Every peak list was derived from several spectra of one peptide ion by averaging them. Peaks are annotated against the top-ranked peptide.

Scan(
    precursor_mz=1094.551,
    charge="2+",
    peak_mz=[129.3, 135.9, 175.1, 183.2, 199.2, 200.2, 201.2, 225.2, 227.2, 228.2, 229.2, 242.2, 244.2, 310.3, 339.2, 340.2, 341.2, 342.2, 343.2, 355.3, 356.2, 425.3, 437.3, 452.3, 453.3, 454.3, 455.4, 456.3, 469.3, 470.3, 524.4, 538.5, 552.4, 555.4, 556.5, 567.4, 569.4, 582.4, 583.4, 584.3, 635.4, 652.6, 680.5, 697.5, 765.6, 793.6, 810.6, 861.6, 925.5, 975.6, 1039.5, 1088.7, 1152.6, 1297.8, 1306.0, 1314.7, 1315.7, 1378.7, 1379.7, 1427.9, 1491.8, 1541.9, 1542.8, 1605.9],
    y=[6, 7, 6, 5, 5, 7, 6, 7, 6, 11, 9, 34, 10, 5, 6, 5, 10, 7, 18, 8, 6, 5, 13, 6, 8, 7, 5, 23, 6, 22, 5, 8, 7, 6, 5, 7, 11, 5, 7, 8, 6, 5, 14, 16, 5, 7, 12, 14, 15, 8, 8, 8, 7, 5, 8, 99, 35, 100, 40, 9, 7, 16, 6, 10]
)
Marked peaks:
175.1 y1+
437.3 y3+
552.4 y4+
925.5 y7+
1039.5 y8+
1152.6 y9+
1378.7 y11+
1491.8 y12+
1605.9 y13+
242.2 b2+
355.3 b3+
470.3 b4+
583.4 b5+
697.5 b6+
810.6 b7+
225.2 b2-NH3+
452.3 b4-H2O+
453.3 b4-NH3+
680.5 b6-NH3+
793.6 b7-NH3+
555.4 a5+
1379.7 y11+ isotope
Suggested sequence: LQIDINIPELNPEM(ox)DVYR
Conf.: 99%
Mods: oxidation on M14
Theoretical neutral mass: 2187.0882 Da
Stretches of unproven order: L1-Q2, P8-E9, P12-M14, V16-Y17

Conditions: Sampled organism(s): Zea mays. These are HCD spectra. Low-resolution MS/MS; allow 0.5 m/z on fragment masses.